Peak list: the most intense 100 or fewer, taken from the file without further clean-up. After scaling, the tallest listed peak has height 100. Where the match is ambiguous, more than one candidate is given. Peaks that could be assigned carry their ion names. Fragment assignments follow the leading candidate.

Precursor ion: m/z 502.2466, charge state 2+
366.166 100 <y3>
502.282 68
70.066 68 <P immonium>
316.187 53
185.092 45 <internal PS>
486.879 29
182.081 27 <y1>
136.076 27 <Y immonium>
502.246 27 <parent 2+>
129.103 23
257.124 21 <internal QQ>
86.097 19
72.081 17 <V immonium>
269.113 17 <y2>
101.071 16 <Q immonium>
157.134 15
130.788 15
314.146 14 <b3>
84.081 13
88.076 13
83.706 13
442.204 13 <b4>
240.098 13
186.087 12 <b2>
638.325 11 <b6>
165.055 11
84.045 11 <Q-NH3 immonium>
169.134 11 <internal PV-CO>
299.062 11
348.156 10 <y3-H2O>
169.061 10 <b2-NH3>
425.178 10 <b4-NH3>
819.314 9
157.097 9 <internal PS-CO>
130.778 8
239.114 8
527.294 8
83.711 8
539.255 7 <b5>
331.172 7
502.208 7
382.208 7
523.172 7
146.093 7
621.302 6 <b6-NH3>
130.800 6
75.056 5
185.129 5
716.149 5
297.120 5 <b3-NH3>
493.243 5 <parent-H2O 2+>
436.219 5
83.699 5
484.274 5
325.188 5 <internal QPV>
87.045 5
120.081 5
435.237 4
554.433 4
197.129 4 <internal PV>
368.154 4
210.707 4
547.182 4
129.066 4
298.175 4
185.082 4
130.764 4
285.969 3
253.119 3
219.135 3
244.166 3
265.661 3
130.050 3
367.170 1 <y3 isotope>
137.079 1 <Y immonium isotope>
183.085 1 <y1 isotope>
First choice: GQQQPVPSY [0.99]
Elemental formula: C44H66N12O15
Explained intensity: 52%
Bonds covered: 7 of 8
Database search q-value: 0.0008
From protein: Annexin A11 (ANXA11, P50995)
Residues the ladder does not order: G1-Q2

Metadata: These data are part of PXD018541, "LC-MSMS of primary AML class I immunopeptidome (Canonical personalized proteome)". Species of origin: Homo sapiens. About 98 million thawed leukemic blasts were snap-frozen. MHC class I peptides were immunopurified and analysed by label-free LC-MS/MS on a Q Exactive HF, mostly in two technical replicates per sample. The sample: material: leukemic blasts; clinical group: acute myeloid leukemia; extract: MHC class I peptides. Note that the peptides were measured with no protease digestion. The mass spectrometer used for acquisition was Q Exactive HF.